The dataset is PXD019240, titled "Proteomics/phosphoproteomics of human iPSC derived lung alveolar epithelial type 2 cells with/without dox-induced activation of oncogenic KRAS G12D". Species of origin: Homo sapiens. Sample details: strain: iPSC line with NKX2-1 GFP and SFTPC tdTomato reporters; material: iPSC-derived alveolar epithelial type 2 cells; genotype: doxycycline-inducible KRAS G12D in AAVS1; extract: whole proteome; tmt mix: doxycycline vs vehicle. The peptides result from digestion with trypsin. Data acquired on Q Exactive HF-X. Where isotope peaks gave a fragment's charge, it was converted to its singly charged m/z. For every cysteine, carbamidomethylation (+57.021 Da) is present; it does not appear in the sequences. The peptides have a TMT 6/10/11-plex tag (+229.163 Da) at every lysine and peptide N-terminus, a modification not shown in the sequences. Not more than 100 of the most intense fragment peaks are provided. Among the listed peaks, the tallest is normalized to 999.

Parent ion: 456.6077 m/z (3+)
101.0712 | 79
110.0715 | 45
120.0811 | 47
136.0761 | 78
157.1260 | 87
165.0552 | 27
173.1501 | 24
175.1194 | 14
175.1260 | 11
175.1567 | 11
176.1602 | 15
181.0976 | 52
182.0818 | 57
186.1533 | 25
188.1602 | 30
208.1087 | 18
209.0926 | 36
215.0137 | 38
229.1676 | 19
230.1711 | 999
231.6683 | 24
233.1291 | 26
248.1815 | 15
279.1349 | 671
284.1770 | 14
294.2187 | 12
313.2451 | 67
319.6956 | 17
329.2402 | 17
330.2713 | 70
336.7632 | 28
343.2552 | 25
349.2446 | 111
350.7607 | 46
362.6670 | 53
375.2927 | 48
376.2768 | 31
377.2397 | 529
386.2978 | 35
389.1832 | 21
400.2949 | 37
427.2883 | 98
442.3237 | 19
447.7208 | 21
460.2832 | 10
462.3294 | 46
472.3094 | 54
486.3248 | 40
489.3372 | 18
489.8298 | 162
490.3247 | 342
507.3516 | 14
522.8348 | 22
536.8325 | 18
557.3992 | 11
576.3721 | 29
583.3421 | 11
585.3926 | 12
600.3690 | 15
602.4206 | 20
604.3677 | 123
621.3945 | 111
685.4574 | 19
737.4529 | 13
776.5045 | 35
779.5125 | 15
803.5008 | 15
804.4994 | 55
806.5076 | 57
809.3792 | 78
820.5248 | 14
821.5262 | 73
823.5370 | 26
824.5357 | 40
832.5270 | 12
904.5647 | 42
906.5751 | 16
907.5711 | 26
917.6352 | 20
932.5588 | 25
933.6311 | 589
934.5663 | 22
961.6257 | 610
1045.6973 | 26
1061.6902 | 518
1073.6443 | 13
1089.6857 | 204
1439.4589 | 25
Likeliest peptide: FLNKQPY
Probability: 99%
Theoretical neutral mass: 1366.8015 Da | Mass error: -0.1 ppm | Intensity explained: 70% | Backbone bonds with an ion: 6 of 6 | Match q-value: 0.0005 | Source protein: Lysosomal protective protein (CTSA, P10619) | Location: 474-480 | Observed mass: 1366.801 Da
Annotated peaks:
* 182.0818 = y1 +Y
* 279.1349 = y2 +P
* 377.2397 = b1 +F
* 490.3247 = b2 +L
* 604.3677 = b3 +N
* 961.6257 = b4 +K
* 1089.6857 = b5 +Q
* 389.1832 = y3-H2O
* 472.3094 = b2-H2O
* 536.8325 = b5-NH3++
* 349.2446 = a1
* 462.3294 = a2
* 576.3721 = a3
* 933.6311 = a4
* 1061.6902 = a5
* 585.3926 = internal LNK
* 600.3690 = internal NKQ
* 101.0712 = imm(Q)
* 120.0811 = imm(F)
* 136.0761 = imm(Y)
* 230.1711 = cleaved tag